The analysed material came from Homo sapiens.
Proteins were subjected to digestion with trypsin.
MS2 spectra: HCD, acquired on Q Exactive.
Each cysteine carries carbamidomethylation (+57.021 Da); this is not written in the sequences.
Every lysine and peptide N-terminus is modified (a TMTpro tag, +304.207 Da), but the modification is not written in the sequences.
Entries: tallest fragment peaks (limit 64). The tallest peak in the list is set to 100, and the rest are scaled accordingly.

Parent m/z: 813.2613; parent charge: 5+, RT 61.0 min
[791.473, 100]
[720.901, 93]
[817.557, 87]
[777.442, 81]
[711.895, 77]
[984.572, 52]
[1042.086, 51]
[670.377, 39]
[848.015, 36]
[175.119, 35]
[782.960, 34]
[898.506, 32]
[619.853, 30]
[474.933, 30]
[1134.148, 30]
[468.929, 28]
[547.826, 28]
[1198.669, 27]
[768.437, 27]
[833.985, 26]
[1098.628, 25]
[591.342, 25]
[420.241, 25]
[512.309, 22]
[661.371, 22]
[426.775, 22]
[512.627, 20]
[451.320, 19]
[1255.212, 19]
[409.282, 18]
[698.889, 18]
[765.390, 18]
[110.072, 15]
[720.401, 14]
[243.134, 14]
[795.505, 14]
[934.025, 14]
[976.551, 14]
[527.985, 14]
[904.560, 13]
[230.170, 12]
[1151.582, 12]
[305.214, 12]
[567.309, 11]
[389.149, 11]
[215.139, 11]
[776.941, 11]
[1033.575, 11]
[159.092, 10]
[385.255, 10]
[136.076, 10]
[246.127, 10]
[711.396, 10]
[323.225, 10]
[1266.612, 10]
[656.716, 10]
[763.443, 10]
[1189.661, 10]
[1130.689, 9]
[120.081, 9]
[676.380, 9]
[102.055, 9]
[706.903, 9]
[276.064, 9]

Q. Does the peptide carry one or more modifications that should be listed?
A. No, nothing to report.

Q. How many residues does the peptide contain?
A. Length: 29 residues.

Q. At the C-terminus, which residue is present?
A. R = arginine.

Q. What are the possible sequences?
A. KDGNASGTTLLEALDCILPPTRPTDKPLR
Posterior probability: 99%

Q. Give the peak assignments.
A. 102.055 = imm(E), 175.119 = y1, 215.139 = int(TL), 243.134 = int(LE), 276.064 = int(DC), 305.214 = tag ion, 385.255 = y3, 389.149 = int(LDC), 409.282 = y4²⁺, 426.775 = b2²⁺, 512.309 = b4²⁺, 527.985 = y11³⁺, 547.826 = b5²⁺, 591.342 = b6²⁺, 619.853 = b7²⁺, 656.716 = y14³⁺, 661.371 = b8-H2O²⁺, 670.377 = b8²⁺, 711.895 = b9-H2O²⁺, 720.901 = b9²⁺, 768.437 = b10-H2O²⁺, 777.442 = b10²⁺, 782.960 = y11-NH3²⁺, 791.473 = y11²⁺, 817.557 = y4, 833.985 = b11²⁺, 848.015 = y12²⁺, 898.506 = b12²⁺, 904.560 = y13²⁺, 934.025 = b13²⁺, 984.572 = y14²⁺, 1033.575 = y15-NH3²⁺, 1042.086 = y15²⁺, 1098.628 = y16²⁺, 1130.689 = y7, 1134.148 = y17²⁺, 1189.661 = y18-H2O²⁺, 1198.669 = y18²⁺, 1255.212 = y19²⁺

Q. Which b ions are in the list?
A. b2, b4, b5, b6, b7, b8, b9, b10, b11, b12 and b13.